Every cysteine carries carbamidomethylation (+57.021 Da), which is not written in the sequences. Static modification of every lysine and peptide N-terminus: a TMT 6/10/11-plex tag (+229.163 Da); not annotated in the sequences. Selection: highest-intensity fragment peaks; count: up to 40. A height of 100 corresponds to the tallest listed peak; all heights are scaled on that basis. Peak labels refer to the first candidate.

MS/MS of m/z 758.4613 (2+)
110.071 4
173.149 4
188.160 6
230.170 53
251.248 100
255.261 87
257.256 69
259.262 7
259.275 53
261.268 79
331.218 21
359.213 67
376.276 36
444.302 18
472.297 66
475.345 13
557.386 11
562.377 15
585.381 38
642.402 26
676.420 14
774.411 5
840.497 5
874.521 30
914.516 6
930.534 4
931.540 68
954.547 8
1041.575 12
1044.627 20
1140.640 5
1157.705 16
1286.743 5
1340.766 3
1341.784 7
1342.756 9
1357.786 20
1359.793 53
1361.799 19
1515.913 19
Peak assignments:
376.276  y1
475.345  y2
562.377  y3
676.420  y4
874.521  y6
931.540  y7
1044.627  y8
1157.705  y9
359.213  b1
472.297  b2
585.381  b3
642.402  b4
840.497  b6
954.547  b7
1041.575  b8
1140.640  b9
914.516  y7-NH3
331.218  a1
444.302  a2
557.386  a3
1515.913  precursor
230.170  cleaved tag
Hits:
1. ELIGPTNSVK | 99%
PTMs: only the fixed ones; Intensity explained: 52%; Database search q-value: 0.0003; Taxon: Mytilus galloprovincialis; Residues whose order the peaks leave open: P5-T6

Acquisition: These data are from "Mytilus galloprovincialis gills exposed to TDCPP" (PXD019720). The sample was obtained from Mytilus galloprovincialis. Sample details: run type: fraction series; material: gills; mixed conditions: control, solvent control (acetone) and TDCPP 10 µg/L at 7 and 28 days; extract: high pH reversed-phase peptide fraction; fraction: fraction 5. The proteins had been digested by trypsin. The mass spectrometer was LTQ Orbitrap Elite.